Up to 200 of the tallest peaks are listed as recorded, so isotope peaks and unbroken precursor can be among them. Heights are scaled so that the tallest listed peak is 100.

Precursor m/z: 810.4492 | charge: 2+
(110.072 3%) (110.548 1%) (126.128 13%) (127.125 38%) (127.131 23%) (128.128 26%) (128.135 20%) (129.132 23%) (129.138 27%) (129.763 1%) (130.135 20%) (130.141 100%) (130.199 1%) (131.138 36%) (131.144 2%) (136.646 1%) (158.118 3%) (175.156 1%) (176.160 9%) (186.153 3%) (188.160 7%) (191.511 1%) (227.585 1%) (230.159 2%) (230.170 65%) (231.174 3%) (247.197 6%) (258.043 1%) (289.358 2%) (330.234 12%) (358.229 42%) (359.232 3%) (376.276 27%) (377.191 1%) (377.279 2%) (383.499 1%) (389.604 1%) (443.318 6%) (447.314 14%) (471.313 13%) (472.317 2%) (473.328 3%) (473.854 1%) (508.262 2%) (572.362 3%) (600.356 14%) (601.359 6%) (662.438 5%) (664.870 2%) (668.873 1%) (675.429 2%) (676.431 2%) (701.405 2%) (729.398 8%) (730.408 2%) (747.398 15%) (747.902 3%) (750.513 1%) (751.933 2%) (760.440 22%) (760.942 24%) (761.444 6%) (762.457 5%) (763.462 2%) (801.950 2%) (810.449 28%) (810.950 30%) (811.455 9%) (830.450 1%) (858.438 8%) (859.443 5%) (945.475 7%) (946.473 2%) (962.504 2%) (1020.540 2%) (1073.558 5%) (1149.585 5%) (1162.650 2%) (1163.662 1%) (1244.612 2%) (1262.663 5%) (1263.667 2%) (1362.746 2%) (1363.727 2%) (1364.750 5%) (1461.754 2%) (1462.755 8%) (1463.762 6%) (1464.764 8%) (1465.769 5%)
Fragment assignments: 376.276 [y1 +K(tmt)], 675.429 [y4 +LEG], 1149.585 [y8], 1262.663 [y9 +I], 358.229 [b1 +(tmt)-Q], 471.313 [b2 +I], 572.362 [b3 +T], 701.405 [b4 +E], 830.450 [b5 +E], 945.475 [b6 +D], 1244.612 [b9 +LEG], 330.234 [a1], 443.318 [a2], 810.449 [prec++], 230.170 [whole tag], 126.128 [tag reporter], 127.125 [tag reporter], 127.131 [tag reporter], 128.128 [tag reporter], 128.135 [tag reporter], 129.132 [tag reporter], 129.138 [tag reporter], 130.135 [tag reporter], 130.141 [tag reporter], 131.138 [tag reporter], 131.144 [tag reporter], 231.174 [whole tag 13C], 359.232 [b1 13C], 377.279 [y1 13C], 472.317 [b2 13C], 676.431 [y4 13C], 810.950 [prec++ 13C], 811.455 [prec++ 13C2], 946.473 [b6 13C], 1263.667 [y9 13C]
Likeliest peptide: (tmt)-QITEEDLEGK(tmt)
Confidence: 99%
PTMs: a TMT 6/10/11-plex tag on the N-terminus and a TMT 6/10/11-plex tag on K10; Chemical formula: C64[13C]8H120N14[15N]2O25; Share of listed intensity explained: 71%; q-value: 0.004; Neutral mass: 1618.884 Da; Residues whose order the peaks leave open: L7-G9

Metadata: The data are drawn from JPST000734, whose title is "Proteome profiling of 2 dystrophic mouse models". The sample under study is from Mus musculus. The sample: strain: C57BL/6 background; material: tibialis anterior muscle; health: mixed: healthy and Duchenne muscular dystrophy models; time: 80 weeks of age; multiplexed genotypes: wild type, mdx, mdx52 (3 mice each); fraction: IEF fraction 28. Proteins were proteolysed with trypsin. Instrument: Q Exactive (fragmentation by HCD).